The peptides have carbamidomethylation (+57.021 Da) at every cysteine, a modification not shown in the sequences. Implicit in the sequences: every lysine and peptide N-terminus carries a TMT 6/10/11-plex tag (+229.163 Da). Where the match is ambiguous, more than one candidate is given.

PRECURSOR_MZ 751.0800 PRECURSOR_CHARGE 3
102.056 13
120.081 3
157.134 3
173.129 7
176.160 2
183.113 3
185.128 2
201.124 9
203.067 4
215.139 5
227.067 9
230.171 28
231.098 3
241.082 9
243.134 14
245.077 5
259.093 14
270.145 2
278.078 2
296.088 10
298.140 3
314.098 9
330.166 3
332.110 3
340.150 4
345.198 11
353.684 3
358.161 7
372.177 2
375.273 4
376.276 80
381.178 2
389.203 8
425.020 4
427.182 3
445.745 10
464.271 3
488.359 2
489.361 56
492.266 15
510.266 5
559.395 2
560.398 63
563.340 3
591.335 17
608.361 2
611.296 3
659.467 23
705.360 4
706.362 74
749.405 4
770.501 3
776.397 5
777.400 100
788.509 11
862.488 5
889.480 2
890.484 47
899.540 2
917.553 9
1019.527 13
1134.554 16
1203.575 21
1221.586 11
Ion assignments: {"376.276": "y(1) +K", "489.361": "y(2) +L", "560.398": "y(3) +A", "659.467": "y(4) +V", "788.509": "y(5) +E", "917.553": "y(6) +E", "345.198": "b(1) +D", "492.266": "b(2) +F", "591.335": "b(3) +V", "706.362": "b(4) +D", "777.400": "b(5) +A", "890.484": "b(6) +L", "1019.527": "b(7) +E", "1134.554": "b(8) +D", "1221.586": "b(9) +S", "770.501": "y(5)-18", "899.540": "y(6)-18", "1203.575": "b(9)-18", "464.271": "a(2)", "563.340": "a(3)", "749.405": "a(5)", "862.488": "a(6)", "157.134": "int(AL-28)", "173.129": "int(SL-28)", "183.113": "int(SL-18)", "185.128": "int(AL)", "201.124": "int(SL)", "203.067": "int(DS)", "215.139": "int(LE-28)", "227.067": "int(ED-18)", "231.098": "int(EE-28)", "241.082": "int(EE-18)", "243.134": "int(LE)", "245.077": "int(ED)", "259.093": "int(EE)", "314.098": "int(EDS-18)", "330.166": "int(SLE)", "332.110": "int(EDS)", "340.150": "int(LED-18)", "358.161": "int(LED)", "372.177": "int(LEE)", "102.056": "imm E", "120.081": "imm F", "230.171": "intact tag"}
Matches:
1) DFVDALEDSLEEVALK [99%]
Calculated monoisotopic mass: 2250.2037 Da; Share of listed intensity explained: 90%; Backbone bonds with an ion: 15 of 15; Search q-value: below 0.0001; Protein's organism: Mus musculus; Measured neutral mass: 2250.218 Da; Order not shown by the fragments: none

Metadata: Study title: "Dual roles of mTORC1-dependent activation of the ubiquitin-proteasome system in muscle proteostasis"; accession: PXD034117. This sample is of Mus musculus origin. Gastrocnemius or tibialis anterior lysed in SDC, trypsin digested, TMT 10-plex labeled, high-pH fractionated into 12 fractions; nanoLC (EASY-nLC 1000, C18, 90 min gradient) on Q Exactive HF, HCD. Recorded for this sample: material: skeletal muscle. Proteins were subjected to digestion with trypsin. Instrument: Q Exactive HF.